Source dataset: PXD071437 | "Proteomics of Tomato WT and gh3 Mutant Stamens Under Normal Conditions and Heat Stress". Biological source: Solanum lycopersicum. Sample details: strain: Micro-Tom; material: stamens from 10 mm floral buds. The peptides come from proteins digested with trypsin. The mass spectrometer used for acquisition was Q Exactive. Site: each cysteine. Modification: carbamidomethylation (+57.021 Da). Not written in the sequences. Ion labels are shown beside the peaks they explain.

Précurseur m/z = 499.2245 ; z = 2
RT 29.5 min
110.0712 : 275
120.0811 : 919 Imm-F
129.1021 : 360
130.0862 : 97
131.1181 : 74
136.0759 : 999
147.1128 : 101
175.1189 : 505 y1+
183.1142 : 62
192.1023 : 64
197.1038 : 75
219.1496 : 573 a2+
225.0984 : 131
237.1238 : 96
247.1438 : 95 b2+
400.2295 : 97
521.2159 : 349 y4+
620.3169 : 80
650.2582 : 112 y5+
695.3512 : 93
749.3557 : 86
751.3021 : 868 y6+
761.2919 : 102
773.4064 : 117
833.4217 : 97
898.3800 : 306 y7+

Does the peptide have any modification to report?
Negative.

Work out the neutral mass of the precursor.
The m/z less the proton mass (1.00728), all multiplied by 2, is 996.434 Da.

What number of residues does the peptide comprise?
The peptide has 8 residues.

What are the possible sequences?
VFTECADR
Probability correct: 0.99

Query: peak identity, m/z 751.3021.
That's y6+ at m/z 751.3021, in other words the last 6 residues (TECADR), charge 1+.

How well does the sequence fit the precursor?
Since the calculated m/z is 499.2240, the error works out to +1.0 ppm.